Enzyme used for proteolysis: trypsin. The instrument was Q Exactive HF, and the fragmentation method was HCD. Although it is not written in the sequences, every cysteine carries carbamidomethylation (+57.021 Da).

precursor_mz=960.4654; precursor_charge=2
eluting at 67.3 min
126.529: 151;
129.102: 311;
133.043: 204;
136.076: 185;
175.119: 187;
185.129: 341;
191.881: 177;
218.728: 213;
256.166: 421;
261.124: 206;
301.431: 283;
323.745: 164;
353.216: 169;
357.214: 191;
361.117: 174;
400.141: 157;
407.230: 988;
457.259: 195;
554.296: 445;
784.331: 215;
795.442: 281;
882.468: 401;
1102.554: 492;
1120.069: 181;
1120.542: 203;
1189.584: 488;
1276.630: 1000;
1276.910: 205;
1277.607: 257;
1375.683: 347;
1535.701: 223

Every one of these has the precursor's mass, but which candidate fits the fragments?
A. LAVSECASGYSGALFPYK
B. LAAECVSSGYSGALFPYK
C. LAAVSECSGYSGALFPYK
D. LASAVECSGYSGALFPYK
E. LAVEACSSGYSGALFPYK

Chosen: B (LAAECVSSGYSGALFPYK). Match counts for b and y ions: 7 for A, 11 for B, 8 for C, 7 for D and 8 for E.

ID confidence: 0.99
Peaks accounted for: 1276.630 is y12; 407.230 is y3; 1102.554 is y10; 1189.584 is y11; 554.296 is y4; 256.166 is b3; 882.468 is y8; 1375.683 is y13; 185.129 is b2; 129.102 is y1-H2O; 795.442 is y7; 1535.701 is y14; 261.124 is int. PY; 133.043 is immonium C(cam); 136.076 is immonium Y; 361.117 is int. AEC